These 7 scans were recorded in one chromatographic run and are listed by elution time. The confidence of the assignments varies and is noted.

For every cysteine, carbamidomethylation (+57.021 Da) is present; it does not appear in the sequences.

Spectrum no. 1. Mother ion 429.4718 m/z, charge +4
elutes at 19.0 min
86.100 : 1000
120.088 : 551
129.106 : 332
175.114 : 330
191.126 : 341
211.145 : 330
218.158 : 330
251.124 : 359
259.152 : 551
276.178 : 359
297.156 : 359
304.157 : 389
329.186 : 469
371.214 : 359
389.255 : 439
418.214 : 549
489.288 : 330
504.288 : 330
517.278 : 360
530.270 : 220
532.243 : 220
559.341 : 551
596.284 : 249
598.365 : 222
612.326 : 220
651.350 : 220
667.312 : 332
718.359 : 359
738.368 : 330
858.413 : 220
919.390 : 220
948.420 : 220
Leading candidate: RFGGVSNASTSFDITR
ID confidence: tentative, 50%
Other candidates: RFGGVSNASTSFDLTR (tentative, 50%)
Leucine and isoleucine cannot be told apart here.
Measured neutral mass: 1713.858 Da
Peak annotations (first sequence):
86.100 : 1000 = n/a
120.088 : 551 = n/a
129.106 : 332 = n/a
175.114 : 330 = y1
191.126 : 341 = n/a
211.145 : 330 = n/a
218.158 : 330 = n/a
251.124 : 359 = n/a
259.152 : 551 = b5 2+
276.178 : 359 = a2
297.156 : 359 = n/a
304.157 : 389 = n/a
329.186 : 469 = n/a
371.214 : 359 = n/a
389.255 : 439 = y3
418.214 : 549 = b4
489.288 : 330 = a5
504.288 : 330 = y4
517.278 : 360 = b5
530.270 : 220 = n/a
532.243 : 220 = n/a
559.341 : 551 = n/a
596.284 : 249 = n/a
598.365 : 222 = n/a
612.326 : 220 = n/a
651.350 : 220 = y5
667.312 : 332 = n/a
718.359 : 359 = b7
738.368 : 330 = y6
858.413 : 220 = b9-H2O
919.390 : 220 = n/a
948.420 : 220 = n/a

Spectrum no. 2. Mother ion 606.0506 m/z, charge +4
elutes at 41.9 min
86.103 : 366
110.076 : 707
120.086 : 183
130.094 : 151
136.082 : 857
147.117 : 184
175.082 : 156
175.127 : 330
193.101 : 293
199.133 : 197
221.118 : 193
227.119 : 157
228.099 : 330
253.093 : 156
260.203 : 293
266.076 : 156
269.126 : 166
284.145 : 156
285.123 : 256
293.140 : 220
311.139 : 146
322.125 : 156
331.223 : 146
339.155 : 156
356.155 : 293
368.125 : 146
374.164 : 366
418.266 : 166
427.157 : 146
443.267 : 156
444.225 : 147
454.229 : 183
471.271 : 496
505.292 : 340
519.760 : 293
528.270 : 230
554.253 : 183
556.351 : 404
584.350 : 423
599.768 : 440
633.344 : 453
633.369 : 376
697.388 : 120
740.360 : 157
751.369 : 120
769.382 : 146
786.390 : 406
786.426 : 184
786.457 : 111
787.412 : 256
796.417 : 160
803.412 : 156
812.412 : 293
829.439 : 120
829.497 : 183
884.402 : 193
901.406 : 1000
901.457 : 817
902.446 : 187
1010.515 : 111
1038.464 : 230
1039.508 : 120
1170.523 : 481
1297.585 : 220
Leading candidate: RSLNLSDDHCVLSAGYGASSAIK
ID confidence: firm, 99%
Precursor error: -0.9 ppm
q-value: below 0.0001
Measured neutral mass: 2420.173 Da
Peak annotations:
86.103 : 366 = n/a
110.076 : 707 = n/a
120.086 : 183 = n/a
130.094 : 151 = n/a
136.082 : 857 = n/a
147.117 : 184 = y1
175.082 : 156 = n/a
175.127 : 330 = n/a
193.101 : 293 = n/a
199.133 : 197 = n/a
221.118 : 193 = n/a
227.119 : 157 = b2-NH3
228.099 : 330 = n/a
253.093 : 156 = n/a
260.203 : 293 = y2
266.076 : 156 = n/a
269.126 : 166 = n/a
284.145 : 156 = n/a
285.123 : 256 = n/a
293.140 : 220 = n/a
311.139 : 146 = n/a
322.125 : 156 = n/a
331.223 : 146 = y3
339.155 : 156 = n/a
356.155 : 293 = n/a
368.125 : 146 = internal DDH
374.164 : 366 = n/a
418.266 : 166 = y4
427.157 : 146 = n/a
443.267 : 156 = a4
444.225 : 147 = n/a
454.229 : 183 = b4-NH3
471.271 : 496 = b4
505.292 : 340 = y5
519.760 : 293 = b9 2+
528.270 : 230 = n/a
554.253 : 183 = n/a
556.351 : 404 = a5
584.350 : 423 = b5
599.768 : 440 = b10 2+
633.344 : 453 = n/a
633.369 : 376 = y7
697.388 : 120 = n/a
740.360 : 157 = b13-H2O 2+
751.369 : 120 = n/a
769.382 : 146 = b7-NH3
786.390 : 406 = n/a
786.426 : 184 = b7
786.457 : 111 = n/a
787.412 : 256 = n/a
796.417 : 160 = y8
803.412 : 156 = n/a
812.412 : 293 = n/a
829.439 : 120 = n/a
829.497 : 183 = n/a
884.402 : 193 = b8-NH3
901.406 : 1000 = n/a
901.457 : 817 = b8
902.446 : 187 = b8 isotope
1010.515 : 111 = a9
1038.464 : 230 = b9
1039.508 : 120 = n/a
1170.523 : 481 = n/a
1297.585 : 220 = b11

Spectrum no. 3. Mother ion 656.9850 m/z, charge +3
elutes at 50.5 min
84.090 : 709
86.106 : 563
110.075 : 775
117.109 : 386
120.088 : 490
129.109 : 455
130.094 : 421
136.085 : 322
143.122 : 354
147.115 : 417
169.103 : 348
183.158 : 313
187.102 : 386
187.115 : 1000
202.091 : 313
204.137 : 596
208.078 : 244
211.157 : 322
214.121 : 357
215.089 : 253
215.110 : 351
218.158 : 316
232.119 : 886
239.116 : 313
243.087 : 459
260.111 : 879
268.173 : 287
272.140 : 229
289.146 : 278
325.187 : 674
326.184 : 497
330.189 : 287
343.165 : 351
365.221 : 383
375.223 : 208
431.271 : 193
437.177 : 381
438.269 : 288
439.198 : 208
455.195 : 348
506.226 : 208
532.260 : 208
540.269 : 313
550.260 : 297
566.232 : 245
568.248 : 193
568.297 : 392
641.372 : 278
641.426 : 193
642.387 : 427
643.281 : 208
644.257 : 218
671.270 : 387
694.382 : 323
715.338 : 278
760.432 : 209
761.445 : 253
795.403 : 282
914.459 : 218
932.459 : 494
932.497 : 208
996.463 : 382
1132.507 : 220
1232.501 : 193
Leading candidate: VCVNSSNYIHTSEIFAK
ID confidence: good, 90%
Precursor error: -4.0 ppm
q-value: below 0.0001
Measured neutral mass: 1967.933 Da
Peak annotations:
84.090 : 709 = n/a
86.106 : 563 = n/a
110.075 : 775 = imm(H)
117.109 : 386 = n/a
120.088 : 490 = n/a
129.109 : 455 = n/a
130.094 : 421 = n/a
136.085 : 322 = n/a
143.122 : 354 = n/a
147.115 : 417 = y1
169.103 : 348 = n/a
183.158 : 313 = n/a
187.102 : 386 = n/a
187.115 : 1000 = n/a
202.091 : 313 = n/a
204.137 : 596 = n/a
208.078 : 244 = n/a
211.157 : 322 = n/a
214.121 : 357 = n/a
215.089 : 253 = n/a
215.110 : 351 = n/a
218.158 : 316 = y2
232.119 : 886 = a2
239.116 : 313 = n/a
243.087 : 459 = n/a
260.111 : 879 = b2
268.173 : 287 = n/a
272.140 : 229 = n/a
289.146 : 278 = n/a
325.187 : 674 = n/a
326.184 : 497 = n/a
330.189 : 287 = n/a
343.165 : 351 = n/a
365.221 : 383 = y3
375.223 : 208 = n/a
431.271 : 193 = n/a
437.177 : 381 = n/a
438.269 : 288 = n/a
439.198 : 208 = n/a
455.195 : 348 = n/a
506.226 : 208 = n/a
532.260 : 208 = n/a
540.269 : 313 = n/a
550.260 : 297 = n/a
566.232 : 245 = n/a
568.248 : 193 = n/a
568.297 : 392 = n/a
641.372 : 278 = n/a
641.426 : 193 = n/a
642.387 : 427 = n/a
643.281 : 208 = n/a
644.257 : 218 = n/a
671.270 : 387 = n/a
694.382 : 323 = y6
715.338 : 278 = n/a
760.432 : 209 = n/a
761.445 : 253 = n/a
795.403 : 282 = n/a
914.459 : 218 = y8-H2O
932.459 : 494 = n/a
932.497 : 208 = y8
996.463 : 382 = n/a
1132.507 : 220 = n/a
1232.501 : 193 = n/a

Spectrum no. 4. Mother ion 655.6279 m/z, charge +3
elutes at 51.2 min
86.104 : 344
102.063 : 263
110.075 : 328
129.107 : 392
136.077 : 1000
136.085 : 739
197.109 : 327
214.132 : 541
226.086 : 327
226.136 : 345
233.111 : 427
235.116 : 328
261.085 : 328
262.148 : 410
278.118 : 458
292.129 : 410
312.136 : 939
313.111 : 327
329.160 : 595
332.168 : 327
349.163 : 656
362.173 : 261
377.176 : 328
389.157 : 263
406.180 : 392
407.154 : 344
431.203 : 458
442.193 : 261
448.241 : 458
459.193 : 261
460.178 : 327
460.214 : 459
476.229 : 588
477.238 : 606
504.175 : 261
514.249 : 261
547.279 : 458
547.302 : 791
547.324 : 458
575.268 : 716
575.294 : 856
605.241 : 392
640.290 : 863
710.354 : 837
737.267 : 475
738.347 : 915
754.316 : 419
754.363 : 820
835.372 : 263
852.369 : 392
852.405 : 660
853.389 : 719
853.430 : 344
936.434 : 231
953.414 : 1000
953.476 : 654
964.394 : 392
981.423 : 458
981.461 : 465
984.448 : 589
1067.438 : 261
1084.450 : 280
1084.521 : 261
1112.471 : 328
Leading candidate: GRDFVYNEMVNYQSDK
ID confidence: firm, 99%
Precursor error: -5.9 ppm
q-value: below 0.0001
Protein match: Acetyl-coenzyme A synthetase (acsA, O25686)
Measured neutral mass: 1963.862 Da
Peak annotations:
86.104 : 344 = n/a
102.063 : 263 = n/a
110.075 : 328 = n/a
129.107 : 392 = n/a
136.077 : 1000 = imm(Y)
136.085 : 739 = n/a
197.109 : 327 = b2-NH3
214.132 : 541 = b2
226.086 : 327 = n/a
226.136 : 345 = n/a
233.111 : 427 = n/a
235.116 : 328 = n/a
261.085 : 328 = n/a
262.148 : 410 = y2
278.118 : 458 = internal YN
292.129 : 410 = internal YQ
312.136 : 939 = b3-NH3
313.111 : 327 = n/a
329.160 : 595 = b3
332.168 : 327 = n/a
349.163 : 656 = y3
362.173 : 261 = internal DFV
377.176 : 328 = n/a
389.157 : 263 = n/a
406.180 : 392 = n/a
407.154 : 344 = internal YNE
431.203 : 458 = n/a
442.193 : 261 = n/a
448.241 : 458 = n/a
459.193 : 261 = b4-NH3
460.178 : 327 = n/a
460.214 : 459 = y4-NH3
476.229 : 588 = b4
477.238 : 606 = y4
504.175 : 261 = n/a
514.249 : 261 = n/a
547.279 : 458 = n/a
547.302 : 791 = a5
547.324 : 458 = n/a
575.268 : 716 = n/a
575.294 : 856 = b5
605.241 : 392 = y10-H2O 2+
640.290 : 863 = y5
710.354 : 837 = a6
737.267 : 475 = n/a
738.347 : 915 = b6
754.316 : 419 = y6
754.363 : 820 = n/a
835.372 : 263 = b7-NH3
852.369 : 392 = b14 2+
852.405 : 660 = b7
853.389 : 719 = y7
853.430 : 344 = n/a
936.434 : 231 = n/a
953.414 : 1000 = n/a
953.476 : 654 = n/a
964.394 : 392 = b8-NH3
981.423 : 458 = n/a
981.461 : 465 = b8
984.448 : 589 = y8
1067.438 : 261 = n/a
1084.450 : 280 = n/a
1084.521 : 261 = n/a
1112.471 : 328 = b9

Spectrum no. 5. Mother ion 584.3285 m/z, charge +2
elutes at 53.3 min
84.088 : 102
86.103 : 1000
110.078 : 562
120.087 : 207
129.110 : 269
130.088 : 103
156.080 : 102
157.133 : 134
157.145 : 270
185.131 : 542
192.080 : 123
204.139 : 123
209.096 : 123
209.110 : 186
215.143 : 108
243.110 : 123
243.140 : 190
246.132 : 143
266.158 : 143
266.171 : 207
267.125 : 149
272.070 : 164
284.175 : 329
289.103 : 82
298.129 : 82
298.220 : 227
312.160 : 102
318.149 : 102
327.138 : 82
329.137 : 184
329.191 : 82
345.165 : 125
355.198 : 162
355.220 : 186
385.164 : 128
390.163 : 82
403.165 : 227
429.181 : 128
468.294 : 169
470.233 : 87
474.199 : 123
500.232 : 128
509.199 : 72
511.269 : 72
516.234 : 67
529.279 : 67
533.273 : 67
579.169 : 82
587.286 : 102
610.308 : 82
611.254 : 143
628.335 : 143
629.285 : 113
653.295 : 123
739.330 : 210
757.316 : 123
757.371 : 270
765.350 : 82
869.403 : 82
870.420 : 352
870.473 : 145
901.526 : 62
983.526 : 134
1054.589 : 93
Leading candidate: LALLECIAHK
ID confidence: firm, 99%
Precursor error: -4.9 ppm
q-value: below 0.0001
Measured neutral mass: 1166.642 Da
Peak annotations:
84.088 : 102 = n/a
86.103 : 1000 = n/a
110.078 : 562 = n/a
120.087 : 207 = n/a
129.110 : 269 = n/a
130.088 : 103 = y1-NH3
156.080 : 102 = n/a
157.133 : 134 = a2
157.145 : 270 = n/a
185.131 : 542 = b2
192.080 : 123 = n/a
204.139 : 123 = n/a
209.096 : 123 = n/a
209.110 : 186 = n/a
215.143 : 108 = n/a
243.110 : 123 = n/a
243.140 : 190 = n/a
246.132 : 143 = n/a
266.158 : 143 = n/a
266.171 : 207 = n/a
267.125 : 149 = n/a
272.070 : 164 = n/a
284.175 : 329 = y2
289.103 : 82 = n/a
298.129 : 82 = n/a
298.220 : 227 = b3
312.160 : 102 = n/a
318.149 : 102 = n/a
327.138 : 82 = n/a
329.137 : 184 = n/a
329.191 : 82 = n/a
345.165 : 125 = internal CIA
355.198 : 162 = y3
355.220 : 186 = n/a
385.164 : 128 = internal LEC-H2O
390.163 : 82 = n/a
403.165 : 227 = internal LEC
429.181 : 128 = n/a
468.294 : 169 = y4
470.233 : 87 = n/a
474.199 : 123 = n/a
500.232 : 128 = n/a
509.199 : 72 = n/a
511.269 : 72 = b9 2+
516.234 : 67 = n/a
529.279 : 67 = n/a
533.273 : 67 = n/a
579.169 : 82 = n/a
587.286 : 102 = n/a
610.308 : 82 = n/a
611.254 : 143 = n/a
628.335 : 143 = y5
629.285 : 113 = n/a
653.295 : 123 = n/a
739.330 : 210 = y6-H2O
757.316 : 123 = n/a
757.371 : 270 = y6
765.350 : 82 = n/a
869.403 : 82 = n/a
870.420 : 352 = n/a
870.473 : 145 = y7
901.526 : 62 = n/a
983.526 : 134 = y8
1054.589 : 93 = y9

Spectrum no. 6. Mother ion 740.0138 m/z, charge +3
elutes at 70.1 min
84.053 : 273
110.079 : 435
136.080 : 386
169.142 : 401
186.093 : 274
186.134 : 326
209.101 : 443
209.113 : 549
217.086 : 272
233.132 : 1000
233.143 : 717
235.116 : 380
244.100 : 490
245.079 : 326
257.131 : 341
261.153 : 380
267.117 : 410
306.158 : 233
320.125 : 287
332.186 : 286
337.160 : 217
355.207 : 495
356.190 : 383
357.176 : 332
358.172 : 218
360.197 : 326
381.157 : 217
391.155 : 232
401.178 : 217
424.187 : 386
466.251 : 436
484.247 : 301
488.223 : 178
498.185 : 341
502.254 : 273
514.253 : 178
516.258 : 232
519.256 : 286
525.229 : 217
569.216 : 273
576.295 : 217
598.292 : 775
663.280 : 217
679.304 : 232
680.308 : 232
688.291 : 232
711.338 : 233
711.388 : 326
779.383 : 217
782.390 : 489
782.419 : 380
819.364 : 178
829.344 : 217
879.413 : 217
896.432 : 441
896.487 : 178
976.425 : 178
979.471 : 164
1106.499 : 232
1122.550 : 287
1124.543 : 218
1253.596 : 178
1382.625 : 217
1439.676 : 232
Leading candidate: M(ox)IYAANVGEEDLNALNEHAK
ID confidence: firm, 99%
Precursor error: -7.9 ppm
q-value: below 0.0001
Protein match: Ribosome-binding ATPase YchF (ychF, A0A1Q9J8R5)
Measured neutral mass: 2217.020 Da
Peak annotations:
84.053 : 273 = n/a
110.079 : 435 = n/a
136.080 : 386 = n/a
169.142 : 401 = n/a
186.093 : 274 = n/a
186.134 : 326 = n/a
209.101 : 443 = n/a
209.113 : 549 = n/a
217.086 : 272 = n/a
233.132 : 1000 = a2
233.143 : 717 = n/a
235.116 : 380 = n/a
244.100 : 490 = n/a
245.079 : 326 = n/a
257.131 : 341 = n/a
261.153 : 380 = n/a
267.117 : 410 = n/a
306.158 : 233 = n/a
320.125 : 287 = n/a
332.186 : 286 = n/a
337.160 : 217 = n/a
355.207 : 495 = y3
356.190 : 383 = y6 2+
357.176 : 332 = internal LNE
358.172 : 218 = n/a
360.197 : 326 = n/a
381.157 : 217 = n/a
391.155 : 232 = n/a
401.178 : 217 = n/a
424.187 : 386 = b3
466.251 : 436 = y4-H2O
484.247 : 301 = y4
488.223 : 178 = n/a
498.185 : 341 = n/a
502.254 : 273 = n/a
514.253 : 178 = n/a
516.258 : 232 = n/a
519.256 : 286 = n/a
525.229 : 217 = n/a
569.216 : 273 = n/a
576.295 : 217 = n/a
598.292 : 775 = y5
663.280 : 217 = b6-NH3
679.304 : 232 = n/a
680.308 : 232 = b6
688.291 : 232 = n/a
711.338 : 233 = y13-H2O 2+
711.388 : 326 = y6
779.383 : 217 = b7
782.390 : 489 = n/a
782.419 : 380 = y7
819.364 : 178 = b8-NH3
829.344 : 217 = n/a
879.413 : 217 = y8-NH3
896.432 : 441 = y8
896.487 : 178 = n/a
976.425 : 178 = n/a
979.471 : 164 = y18 2+
1106.499 : 232 = n/a
1122.550 : 287 = n/a
1124.543 : 218 = y10
1253.596 : 178 = y11
1382.625 : 217 = y12
1439.676 : 232 = y13

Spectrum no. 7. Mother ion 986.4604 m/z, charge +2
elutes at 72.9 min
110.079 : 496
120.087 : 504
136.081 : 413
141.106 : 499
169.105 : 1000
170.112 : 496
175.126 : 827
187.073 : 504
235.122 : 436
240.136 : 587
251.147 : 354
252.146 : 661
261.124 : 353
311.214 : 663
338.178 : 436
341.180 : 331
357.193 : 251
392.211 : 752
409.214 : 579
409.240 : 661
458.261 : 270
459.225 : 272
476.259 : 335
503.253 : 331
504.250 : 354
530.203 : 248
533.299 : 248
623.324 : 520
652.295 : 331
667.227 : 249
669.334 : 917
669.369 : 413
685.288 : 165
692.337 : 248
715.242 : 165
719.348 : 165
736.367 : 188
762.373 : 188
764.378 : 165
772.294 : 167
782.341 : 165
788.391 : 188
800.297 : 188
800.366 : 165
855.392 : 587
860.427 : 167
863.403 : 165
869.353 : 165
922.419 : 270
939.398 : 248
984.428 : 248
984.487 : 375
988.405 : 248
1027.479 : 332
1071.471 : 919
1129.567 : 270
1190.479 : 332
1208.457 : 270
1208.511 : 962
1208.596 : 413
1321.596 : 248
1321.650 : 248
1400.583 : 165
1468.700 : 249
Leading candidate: GELGFFIHSEGEPYPHR
ID confidence: firm, 99%
Precursor error: -10.8 ppm
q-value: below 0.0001
Protein match: NADH-quinone oxidoreductase subunit D (nuoD, O25853)
Measured neutral mass: 1970.906 Da
Peak annotations:
110.079 : 496 = n/a
120.087 : 504 = n/a
136.081 : 413 = n/a
141.106 : 499 = n/a
169.105 : 1000 = n/a
170.112 : 496 = n/a
175.126 : 827 = y1
187.073 : 504 = b2
235.122 : 436 = n/a
240.136 : 587 = n/a
251.147 : 354 = n/a
252.146 : 661 = n/a
261.124 : 353 = n/a
311.214 : 663 = n/a
338.178 : 436 = internal IHS
341.180 : 331 = n/a
357.193 : 251 = n/a
392.211 : 752 = y3-NH3
409.214 : 579 = n/a
409.240 : 661 = y3
458.261 : 270 = n/a
459.225 : 272 = n/a
476.259 : 335 = n/a
503.253 : 331 = n/a
504.250 : 354 = b5
530.203 : 248 = n/a
533.299 : 248 = n/a
623.324 : 520 = n/a
652.295 : 331 = b12 2+
667.227 : 249 = n/a
669.334 : 917 = y5
669.369 : 413 = n/a
685.288 : 165 = n/a
692.337 : 248 = n/a
715.242 : 165 = n/a
719.348 : 165 = n/a
736.367 : 188 = n/a
762.373 : 188 = n/a
764.378 : 165 = b7
772.294 : 167 = n/a
782.341 : 165 = b14 2+
788.391 : 188 = n/a
800.297 : 188 = n/a
800.366 : 165 = n/a
855.392 : 587 = y7
860.427 : 167 = n/a
863.403 : 165 = n/a
869.353 : 165 = n/a
922.419 : 270 = n/a
939.398 : 248 = n/a
984.428 : 248 = y8
984.487 : 375 = n/a
988.405 : 248 = n/a
1027.479 : 332 = n/a
1071.471 : 919 = y9
1129.567 : 270 = n/a
1190.479 : 332 = y10-H2O
1208.457 : 270 = n/a
1208.511 : 962 = y10
1208.596 : 413 = n/a
1321.596 : 248 = n/a
1321.650 : 248 = y11
1400.583 : 165 = b13
1468.700 : 249 = y12

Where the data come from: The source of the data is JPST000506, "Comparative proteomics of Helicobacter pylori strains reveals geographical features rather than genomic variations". The sample: organism: Helicobacter pylori. Enzyme used for proteolysis: trypsin.